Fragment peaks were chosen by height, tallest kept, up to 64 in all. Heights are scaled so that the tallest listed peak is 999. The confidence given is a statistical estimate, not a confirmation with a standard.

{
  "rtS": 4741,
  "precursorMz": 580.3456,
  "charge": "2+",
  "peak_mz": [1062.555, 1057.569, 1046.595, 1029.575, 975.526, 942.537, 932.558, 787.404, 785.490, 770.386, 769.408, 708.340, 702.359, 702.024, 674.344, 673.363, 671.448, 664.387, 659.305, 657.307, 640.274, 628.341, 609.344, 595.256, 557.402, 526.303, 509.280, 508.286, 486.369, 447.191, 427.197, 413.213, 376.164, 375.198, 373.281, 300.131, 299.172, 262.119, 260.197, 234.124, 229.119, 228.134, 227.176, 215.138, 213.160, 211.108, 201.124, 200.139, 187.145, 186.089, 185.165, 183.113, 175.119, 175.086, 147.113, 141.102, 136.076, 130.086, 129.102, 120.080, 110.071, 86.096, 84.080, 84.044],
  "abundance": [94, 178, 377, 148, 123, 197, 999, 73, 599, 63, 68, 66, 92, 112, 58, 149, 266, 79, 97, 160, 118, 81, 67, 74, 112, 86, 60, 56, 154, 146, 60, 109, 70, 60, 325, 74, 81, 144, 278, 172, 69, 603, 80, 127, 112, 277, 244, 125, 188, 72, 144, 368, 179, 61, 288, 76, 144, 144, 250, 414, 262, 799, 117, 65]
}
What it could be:
1) LNFNNALLLK [99%]
Theoretical neutral mass: 1158.6761 Da
Error: +0.5 ppm
Neutral mass: 1158.677 Da
Order taken from the database: none
Matched peaks: immonium K-NH3 = 84.080 | immonium L/I = 86.096 | immonium F = 120.080 | y1-H2O = 129.102 | y1-NH3 = 130.086 | y1 = 147.113 | internal-NA = 186.089 | a2 = 200.139 | b2-NH3 = 211.108 | internal-LL = 227.176 | b2 = 228.134 | internal-NF-CO = 234.124 | y2 = 260.197 | internal-NF = 262.119 | internal-NAL = 299.172 | internal-NNA = 300.131 | y3 = 373.281 | b3 = 375.198 | internal-NFN = 376.164 | internal-NNAL = 413.213 | y4 = 486.369 | y5 = 557.402 | b6-NH3 = 657.307 | y6 = 671.448 | b7-H2O = 769.408 | b7-NH3 = 770.386 | y7 = 785.490 | b7 = 787.404 | y8 = 932.558 | y9-NH3 = 1029.575 | y9 = 1046.595

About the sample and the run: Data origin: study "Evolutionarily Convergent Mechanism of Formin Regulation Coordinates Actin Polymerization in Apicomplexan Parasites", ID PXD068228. Species: Toxoplasma gondii ME49. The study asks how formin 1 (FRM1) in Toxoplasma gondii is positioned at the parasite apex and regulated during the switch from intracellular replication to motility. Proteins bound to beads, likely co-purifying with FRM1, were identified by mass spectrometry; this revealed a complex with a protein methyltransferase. Experimental condition: strain: ME49; extract: in-gel tryptic digest. Protease used: trypsin. The mass spectrometer used for acquisition was Orbitrap Eclipse.